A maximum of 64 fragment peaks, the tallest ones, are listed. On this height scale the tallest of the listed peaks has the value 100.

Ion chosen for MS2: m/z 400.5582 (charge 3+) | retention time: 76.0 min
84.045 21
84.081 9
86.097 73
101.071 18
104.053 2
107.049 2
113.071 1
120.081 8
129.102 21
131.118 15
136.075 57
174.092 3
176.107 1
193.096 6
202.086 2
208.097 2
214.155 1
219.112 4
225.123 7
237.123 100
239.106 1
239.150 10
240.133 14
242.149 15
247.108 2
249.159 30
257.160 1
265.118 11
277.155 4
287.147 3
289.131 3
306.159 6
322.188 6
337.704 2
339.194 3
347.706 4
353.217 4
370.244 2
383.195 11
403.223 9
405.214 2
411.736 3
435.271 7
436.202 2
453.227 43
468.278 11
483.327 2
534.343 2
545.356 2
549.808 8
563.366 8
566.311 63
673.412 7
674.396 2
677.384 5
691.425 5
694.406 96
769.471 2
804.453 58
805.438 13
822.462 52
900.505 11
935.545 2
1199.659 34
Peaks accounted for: y2 (306.159), y3 (453.227), y4 (566.311), y5 (694.406), y5 2+ (347.706), y6 (822.462), y6 2+ (411.736), y7 (935.545), y7 2+ (468.278), y8 2+ (549.808), b2 (265.118), y2-NH3 (289.131), y3-NH3 (436.202), y5-NH3 (677.384), y5-NH3 2+ (339.194), y6-NH3 (805.438), y6-NH3 2+ (403.223), b2-H2O (247.108), a2 (237.123), precursor (1199.659), IQ-CO internal (214.155), IQ internal (242.149), YI-CO internal (249.159), QK internal (257.160), YI internal (277.155), IQK internal (370.244), YIQ internal (405.214), IQKI internal (483.327), KIFR internal (545.356), imm(Q-NH3) (84.045), imm(K-NH3) (84.081), imm(L/I) (86.097), imm(Q) (101.071), imm(M) (104.053), imm(F) (120.081), imm(Y) (136.075)
Putative peptide: TYIQKIFRM - 0.99
Mods: none
Calculated mass: 1198.6533 Da
Mass error: -0.4 ppm
Matched intensity: 77%
Cleavages seen: 7 of 8
From protein: Peroxisomal acyl-coenzyme A oxidase 3 (ACOX3, O15254)
Taxon: Homo sapiens
Order taken from the database: R8-M9

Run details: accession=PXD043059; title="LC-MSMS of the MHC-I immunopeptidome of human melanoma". Sample origin: Homo sapiens. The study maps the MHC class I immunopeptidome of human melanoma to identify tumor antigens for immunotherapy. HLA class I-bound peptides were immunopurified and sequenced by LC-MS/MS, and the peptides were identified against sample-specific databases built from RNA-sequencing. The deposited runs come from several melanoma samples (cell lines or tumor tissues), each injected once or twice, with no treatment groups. Conditions of this sample: extract: MHC class I immunoprecipitated peptides. Undigested sample; no protease applied. Mass spectrometer used: orbitrap.